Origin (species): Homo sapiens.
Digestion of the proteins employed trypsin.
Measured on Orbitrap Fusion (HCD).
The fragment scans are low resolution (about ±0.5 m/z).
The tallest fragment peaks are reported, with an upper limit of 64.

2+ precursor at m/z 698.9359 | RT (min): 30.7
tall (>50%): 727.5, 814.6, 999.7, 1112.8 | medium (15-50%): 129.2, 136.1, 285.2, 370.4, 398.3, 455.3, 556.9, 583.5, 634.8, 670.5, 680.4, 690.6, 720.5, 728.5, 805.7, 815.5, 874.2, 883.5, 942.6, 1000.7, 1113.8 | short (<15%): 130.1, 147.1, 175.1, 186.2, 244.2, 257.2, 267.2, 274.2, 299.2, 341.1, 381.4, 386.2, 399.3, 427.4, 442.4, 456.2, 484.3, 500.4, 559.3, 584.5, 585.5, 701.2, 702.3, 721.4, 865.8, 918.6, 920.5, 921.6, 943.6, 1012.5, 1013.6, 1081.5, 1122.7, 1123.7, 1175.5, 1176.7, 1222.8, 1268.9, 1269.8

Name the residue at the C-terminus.
Residue: arginine (R).

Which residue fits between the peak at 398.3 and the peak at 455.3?
The observed gap, 57.0, agrees with the residue mass of glycine (G), 57.0.

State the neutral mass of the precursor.
Computed: 1395.857 Da. Method: (m/z − 1.00728) × 2.

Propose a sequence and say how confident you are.
- KGVLGKSPLSALAR | 99%

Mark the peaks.
999.7 [y10], 814.6 [y8], 727.5 [y7], 1112.8 [y11], 634.8 [y13^2], 583.5 [b6], 398.3 [b4], 1000.7 [y10 iso1], 942.6 [y9], 670.5 [b7], 1113.8 [y11 iso1], 815.5 [y8 iso1], 370.4 [a4], 285.2 [b3], 455.3 [b5], 556.9 [y11^2], 728.5 [y7 iso1], 175.1 [y1], 943.6 [y9 iso1], 584.5 [b6 iso1], 1268.9 [y13], 186.2 [b2], 500.4 [y5-17 or y10^2], 257.2 [a3], 267.2 [b3-18], 399.3 [b4 iso1], 381.4 [b4-17], 427.4 [a5], 1269.8 [y13 iso1], 484.3 [b10^2], 1222.8 [b13]

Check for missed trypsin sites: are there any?
It contains 2, located after K1 and K6.